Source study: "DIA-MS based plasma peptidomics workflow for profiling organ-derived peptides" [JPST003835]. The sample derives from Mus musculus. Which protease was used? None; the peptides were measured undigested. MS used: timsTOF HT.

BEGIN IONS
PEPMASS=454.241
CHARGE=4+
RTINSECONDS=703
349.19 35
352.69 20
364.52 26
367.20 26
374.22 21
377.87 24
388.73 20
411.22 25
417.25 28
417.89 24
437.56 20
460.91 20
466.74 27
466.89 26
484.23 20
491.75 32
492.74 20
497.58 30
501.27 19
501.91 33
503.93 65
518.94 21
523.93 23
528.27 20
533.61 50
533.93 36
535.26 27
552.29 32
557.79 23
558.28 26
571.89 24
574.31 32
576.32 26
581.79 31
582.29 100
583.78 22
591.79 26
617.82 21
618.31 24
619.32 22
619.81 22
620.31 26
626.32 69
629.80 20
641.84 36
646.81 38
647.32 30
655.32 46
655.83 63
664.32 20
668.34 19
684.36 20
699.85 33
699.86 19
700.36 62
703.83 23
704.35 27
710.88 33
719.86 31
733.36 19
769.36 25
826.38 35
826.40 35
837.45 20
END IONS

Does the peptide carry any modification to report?
No modifications to list.

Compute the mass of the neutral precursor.
(m/z − 1.00728) × 4 = 1812.935 Da.

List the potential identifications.
SKSLFHYRQYSAGKAA (high, 99%)

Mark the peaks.
* 417.25 = y5
* 437.56 = b10^3+
* 466.89 = y12^3+
* 501.27 = b8-18^2+
* 533.61 = y14^3+
* 535.26 = internal RQYS
* 557.79 = y10^2+
* 574.31 = b9^2+
* 576.32 = y15^3+
* 626.32 = y11^2+
* 647.32 = b10-17^2+
* 655.83 = b10^2+
* 699.85 = y12^2+

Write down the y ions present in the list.
y5, y10, y11, y12, y14 and y15.